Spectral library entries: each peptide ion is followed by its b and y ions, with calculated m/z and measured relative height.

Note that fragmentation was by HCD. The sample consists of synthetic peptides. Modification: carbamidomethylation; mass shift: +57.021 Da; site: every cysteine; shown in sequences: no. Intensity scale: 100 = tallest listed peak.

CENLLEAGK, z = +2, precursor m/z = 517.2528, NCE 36
147.113 41 y1
204.134 66 y2
275.171 100 y3
290.081 46 b2
404.123 50 b3
404.214 54 y4
517.208 5 b4
517.298 93 y5
630.382 24 y6
744.425 54 y7
873.468 16 y8

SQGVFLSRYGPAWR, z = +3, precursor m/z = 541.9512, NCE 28
175.119 1 y1
216.098 18 b2
265.148 1 y4(2+)
273.119 6 b3
293.658 1 y5(2+)
361.198 1 y2
372.188 2 b4
432.235 1 y3
438.240 1 b8(2+)
453.241 1 y7(2+)
496.757 5 y8(2+)
519.256 1 b5
529.288 1 y4
548.283 1 b10(2+)
553.299 8 y9(2+)
586.310 1 y5
626.833 36 y10(2+)
632.328 1 b12(2+)
632.340 1 b6
676.367 9 y11(2+)
704.878 100 y12(2+)
725.367 1 b13(2+)
749.373 1 y6
768.907 1 y13(2+)
875.473 1 b8
1095.558 1 b10
1252.659 1 y10

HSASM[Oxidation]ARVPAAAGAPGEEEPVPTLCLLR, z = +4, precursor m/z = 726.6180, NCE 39
175.119 35 y1
225.098 32 b2
286.141 2 b8(3+)
288.203 4 y2
296.135 4 b3
401.287 5 y3
428.708 4 b8(2+)
436.755 26 y7(2+)
512.753 8 b10(2+)
548.272 17 b11(2+)
561.318 12 y4
583.790 10 b12(2+)
612.301 51 b13(2+)
647.820 45 b14(2+)
674.402 18 y5
724.857 5 b16(2+)
775.449 18 y6
789.378 5 b17(2+)
872.502 100 y7
918.421 3 b19(2+)
971.571 6 y8
1068.623 47 y9
1095.536 3 b11
1197.666 5 y10
1223.595 3 b13
1294.632 12 b14

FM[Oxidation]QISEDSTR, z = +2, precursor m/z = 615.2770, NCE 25
175.119 3 y1
276.167 2 y2
295.111 66 b2
347.654 1 y6(2+)
363.199 10 y3
423.170 38 b3
468.225 4 y8(2+)
478.226 11 y4
536.254 22 b4
541.743 29 y9(2+)
607.268 20 y5
623.286 2 b5
694.300 100 y6
752.328 1 b6
807.384 46 y7
867.355 1 b7
935.443 98 y8
1082.478 2 y9

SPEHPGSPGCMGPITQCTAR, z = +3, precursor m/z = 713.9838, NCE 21
175.119 19 y1
473.742 70 y8(2+)
502.253 35 y9(2+)
507.234 26 y4
569.226 39 b11(2+)
597.737 47 b12(2+)
635.293 60 y5
676.299 49 y12(2+)
702.805 100 b14(2+)
736.341 81 y6
753.329 30 b15(2+)
817.359 23 b16(2+)
946.477 60 y8
1003.499 53 y9
1137.445 18 b11
1194.467 22 b12

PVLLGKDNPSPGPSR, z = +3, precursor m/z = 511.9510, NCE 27
175.119 3 y1
197.128 34 b2
257.143 7 y5(2+)
310.213 18 b3
349.185 5 y7(2+)
359.204 2 y3
416.225 3 y4
423.297 5 b4
467.771 2 b9(2+)
511.287 70 b10(2+)
513.278 74 y5
527.767 3 y10(2+)
556.278 27 y11(2+)
600.310 7 y6
612.820 33 y12(2+)
669.362 100 y13(2+)
697.363 9 y7
718.896 23 y14(2+)
811.406 3 y8
926.433 4 y9
1021.568 2 b10